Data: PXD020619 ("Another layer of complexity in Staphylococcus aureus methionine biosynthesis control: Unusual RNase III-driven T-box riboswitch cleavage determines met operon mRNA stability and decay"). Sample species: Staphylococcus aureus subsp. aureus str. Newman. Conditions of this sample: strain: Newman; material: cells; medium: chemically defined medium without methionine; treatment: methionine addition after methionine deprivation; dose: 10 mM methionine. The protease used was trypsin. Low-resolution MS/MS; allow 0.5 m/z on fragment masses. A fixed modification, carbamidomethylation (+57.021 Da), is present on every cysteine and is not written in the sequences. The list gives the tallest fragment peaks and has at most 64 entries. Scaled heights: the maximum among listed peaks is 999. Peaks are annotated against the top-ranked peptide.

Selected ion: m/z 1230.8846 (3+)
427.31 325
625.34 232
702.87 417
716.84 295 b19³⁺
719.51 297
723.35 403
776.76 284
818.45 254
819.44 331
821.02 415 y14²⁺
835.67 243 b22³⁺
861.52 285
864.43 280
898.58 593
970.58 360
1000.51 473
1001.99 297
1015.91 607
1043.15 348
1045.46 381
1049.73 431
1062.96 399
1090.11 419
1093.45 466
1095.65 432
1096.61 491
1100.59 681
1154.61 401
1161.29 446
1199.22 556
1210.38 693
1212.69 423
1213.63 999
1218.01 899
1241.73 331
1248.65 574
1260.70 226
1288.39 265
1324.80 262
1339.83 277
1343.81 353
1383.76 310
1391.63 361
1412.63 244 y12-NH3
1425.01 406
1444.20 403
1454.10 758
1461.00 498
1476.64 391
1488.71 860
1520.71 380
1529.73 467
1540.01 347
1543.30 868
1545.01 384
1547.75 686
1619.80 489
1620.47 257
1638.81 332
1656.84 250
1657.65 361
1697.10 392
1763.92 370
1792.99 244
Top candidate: DGQMRFLDNNQGGGPHYYPNNQGIYESQPEHK
Probability correct: 60%
Other candidates: NASNESFGYTEDEIVSSDVVGMTYGSLFDATQTR (prob. 15%)
More than one sequence is compatible with the scan.
Neutral mass: 3689.632 Da